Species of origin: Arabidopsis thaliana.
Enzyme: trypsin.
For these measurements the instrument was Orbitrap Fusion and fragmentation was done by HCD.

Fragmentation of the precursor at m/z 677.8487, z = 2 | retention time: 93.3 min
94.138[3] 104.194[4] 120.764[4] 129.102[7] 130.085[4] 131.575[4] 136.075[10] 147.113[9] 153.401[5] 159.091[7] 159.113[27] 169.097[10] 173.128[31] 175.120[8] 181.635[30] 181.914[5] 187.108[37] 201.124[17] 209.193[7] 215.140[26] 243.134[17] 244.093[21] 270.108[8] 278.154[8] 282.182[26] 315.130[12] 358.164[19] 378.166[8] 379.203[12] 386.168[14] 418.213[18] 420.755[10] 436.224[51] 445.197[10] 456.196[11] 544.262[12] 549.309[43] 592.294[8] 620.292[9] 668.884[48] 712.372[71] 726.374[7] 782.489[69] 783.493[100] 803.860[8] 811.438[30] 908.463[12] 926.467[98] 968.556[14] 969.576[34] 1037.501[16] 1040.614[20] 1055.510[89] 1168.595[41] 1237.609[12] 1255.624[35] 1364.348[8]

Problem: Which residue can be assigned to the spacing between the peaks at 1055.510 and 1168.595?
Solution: Here the gap is 113.085, a match for leucine or isoleucine (L/I) with its residue mass of 113.084.

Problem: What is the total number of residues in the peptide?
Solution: Its length is 12 residues.

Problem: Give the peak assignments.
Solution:
mz,ion
147.113,y1 +K
278.154,y2 +M
379.203,y3 +T
436.224,y4 +G
549.309,y5 +L
712.372,y6 +Y
811.438,y7 +V
926.467,y8 +D
1055.510,y9 +E
1168.595,y10 +L
1255.624,y11 +S
187.108,b2 +VS
544.262,b5 +LED
129.102,y1-H2O
130.085,y1-NH3
418.213,y4-H2O
908.463,y8-H2O
1037.501,y9-H2O
1237.609,y11-H2O
169.097,b2-H2O
282.182,b3-H2O
159.113,a2
173.128,internal SL-CO
201.124,internal SL
215.140,internal LE-CO
243.134,internal LE
358.164,internal LED
378.166,internal DVY
445.197,internal SLED
136.075,imm Y

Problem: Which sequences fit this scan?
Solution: VSLEDVYLGTMK 99%

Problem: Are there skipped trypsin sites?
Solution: None present.